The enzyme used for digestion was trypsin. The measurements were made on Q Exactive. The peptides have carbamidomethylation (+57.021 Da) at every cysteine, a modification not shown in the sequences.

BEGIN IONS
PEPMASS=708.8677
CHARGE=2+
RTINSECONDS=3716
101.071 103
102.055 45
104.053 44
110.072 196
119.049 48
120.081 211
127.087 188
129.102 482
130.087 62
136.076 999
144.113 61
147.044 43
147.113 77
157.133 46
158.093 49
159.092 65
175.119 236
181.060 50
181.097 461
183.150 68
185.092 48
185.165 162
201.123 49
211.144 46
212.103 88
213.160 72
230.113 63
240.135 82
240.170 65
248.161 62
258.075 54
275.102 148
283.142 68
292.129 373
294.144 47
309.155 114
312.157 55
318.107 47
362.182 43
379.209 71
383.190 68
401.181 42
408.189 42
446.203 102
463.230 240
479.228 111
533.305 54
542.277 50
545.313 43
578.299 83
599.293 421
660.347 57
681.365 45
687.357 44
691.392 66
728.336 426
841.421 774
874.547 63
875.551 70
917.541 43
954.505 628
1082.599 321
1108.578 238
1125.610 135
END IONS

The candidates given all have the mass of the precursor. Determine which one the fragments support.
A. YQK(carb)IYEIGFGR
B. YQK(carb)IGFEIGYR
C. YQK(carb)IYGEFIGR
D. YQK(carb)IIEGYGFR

YQK(carb)IIEGYGFR, option D. The counts of b and y ions that match are 7 for A, 6 for B, 6 for C and 10 for D.

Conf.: 0.90
Assignments: immonium Q 101.07, immonium E 102.06, immonium F 120.08, immonium Y 136.08, y1-NH3 158.09, y1 175.12, b2-NH3 275.10, b2 292.13, y3-NH3 362.18, y3 379.21, b3-NH3 446.20, b3 463.23, y4 542.28, y5 599.29, y6 728.34, y7 841.42, y8 954.51, y9-NH3 1108.58, y9 1125.61